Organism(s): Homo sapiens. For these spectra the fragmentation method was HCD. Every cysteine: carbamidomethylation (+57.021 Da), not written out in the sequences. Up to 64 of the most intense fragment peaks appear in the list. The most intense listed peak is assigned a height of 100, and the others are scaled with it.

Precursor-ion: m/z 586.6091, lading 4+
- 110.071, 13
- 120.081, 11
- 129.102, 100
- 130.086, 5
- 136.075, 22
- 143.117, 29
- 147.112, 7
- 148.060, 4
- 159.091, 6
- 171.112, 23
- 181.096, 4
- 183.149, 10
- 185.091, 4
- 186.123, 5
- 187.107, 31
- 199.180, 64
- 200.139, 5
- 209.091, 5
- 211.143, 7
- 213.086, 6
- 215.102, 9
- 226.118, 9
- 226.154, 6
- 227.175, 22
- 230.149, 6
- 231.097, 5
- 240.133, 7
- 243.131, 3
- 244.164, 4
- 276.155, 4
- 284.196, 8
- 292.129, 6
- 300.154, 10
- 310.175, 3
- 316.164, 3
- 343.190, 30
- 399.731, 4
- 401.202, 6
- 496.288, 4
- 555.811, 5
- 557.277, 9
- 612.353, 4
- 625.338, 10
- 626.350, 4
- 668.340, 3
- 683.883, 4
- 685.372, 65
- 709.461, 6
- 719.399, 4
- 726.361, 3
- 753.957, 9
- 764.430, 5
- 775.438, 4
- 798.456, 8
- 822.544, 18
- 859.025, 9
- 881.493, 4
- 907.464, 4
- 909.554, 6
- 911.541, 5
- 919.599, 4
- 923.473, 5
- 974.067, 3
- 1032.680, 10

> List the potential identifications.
{"LLGIETPLPKKELLLPGNNRK": 0.99}

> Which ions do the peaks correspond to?
147.112,y1
685.372,y6
343.190,y6++
798.456,y7
399.731,y7++
911.541,y8
753.957,y13++
859.025,y15++
909.554,y16++
974.067,y17++
227.175,b2
284.196,b3
129.102,y1-H2O
130.086,y1-NH3
668.340,y6-NH3
199.180,a2
300.154,internal GIE
401.202,internal GIET
709.461,internal PKKELL